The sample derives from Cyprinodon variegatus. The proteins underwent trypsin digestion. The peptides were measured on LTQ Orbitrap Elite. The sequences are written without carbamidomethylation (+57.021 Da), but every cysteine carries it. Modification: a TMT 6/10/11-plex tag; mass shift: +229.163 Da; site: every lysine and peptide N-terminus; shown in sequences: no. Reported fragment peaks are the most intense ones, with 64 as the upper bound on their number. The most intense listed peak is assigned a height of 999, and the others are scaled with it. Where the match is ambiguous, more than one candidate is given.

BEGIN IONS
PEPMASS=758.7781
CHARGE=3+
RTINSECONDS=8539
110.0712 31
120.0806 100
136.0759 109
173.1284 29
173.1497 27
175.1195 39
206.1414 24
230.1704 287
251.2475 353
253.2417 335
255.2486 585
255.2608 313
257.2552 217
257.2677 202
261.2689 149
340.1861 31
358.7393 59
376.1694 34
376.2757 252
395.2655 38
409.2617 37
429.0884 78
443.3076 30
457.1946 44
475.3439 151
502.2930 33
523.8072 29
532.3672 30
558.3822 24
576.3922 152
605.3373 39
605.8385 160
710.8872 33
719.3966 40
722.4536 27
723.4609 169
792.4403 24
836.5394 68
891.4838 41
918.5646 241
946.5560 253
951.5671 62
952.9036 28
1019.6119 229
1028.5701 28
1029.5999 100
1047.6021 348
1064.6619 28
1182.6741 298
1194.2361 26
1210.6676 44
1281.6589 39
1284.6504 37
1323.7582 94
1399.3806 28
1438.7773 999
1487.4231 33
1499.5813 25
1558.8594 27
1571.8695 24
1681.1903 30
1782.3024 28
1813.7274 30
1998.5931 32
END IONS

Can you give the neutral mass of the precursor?
Mass (neutral) 2273.312 Da, computed as (m/z − 1.00728) × 3.

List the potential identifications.
1. KETETYLDLFTVK: 0.99

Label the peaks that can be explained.
120.0806 -> immonium F; 136.0759 -> immonium Y; 230.1704 -> tag ion; 358.7393 -> b2(2+); 376.2757 -> y1; 409.2617 -> b3(2+); 475.3439 -> y2; 558.3822 -> y3-18; 576.3922 -> y3; 605.8385 -> b6(2+); 710.8872 -> b8-18(2+); 723.4609 -> y4; 836.5394 -> y5; 891.4838 -> b11-18(2+); 918.5646 -> a4; 946.5560 -> b4; 951.5671 -> y6; 1019.6119 -> a5; 1029.5999 -> b5-18; 1047.6021 -> b5; 1064.6619 -> y7; 1182.6741 -> a6; 1210.6676 -> b6; 1323.7582 -> b7; 1438.7773 -> b8; 1558.8594 -> y11

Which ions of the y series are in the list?
y1, y2, y3, y4, y5, y6, y7 and y11.

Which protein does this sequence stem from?
KH domain-containing, RNA-binding, signal transduction-associated protein 1 (A0A3Q2E992), residues 19 to 31; the same sequence is also encoded elsewhere (other genes: 1).

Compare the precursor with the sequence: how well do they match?
The computed m/z is 758.7782; the error is therefore -0.1 ppm.

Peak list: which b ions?
b2, b3, b4, b5, b6, b7 and b8.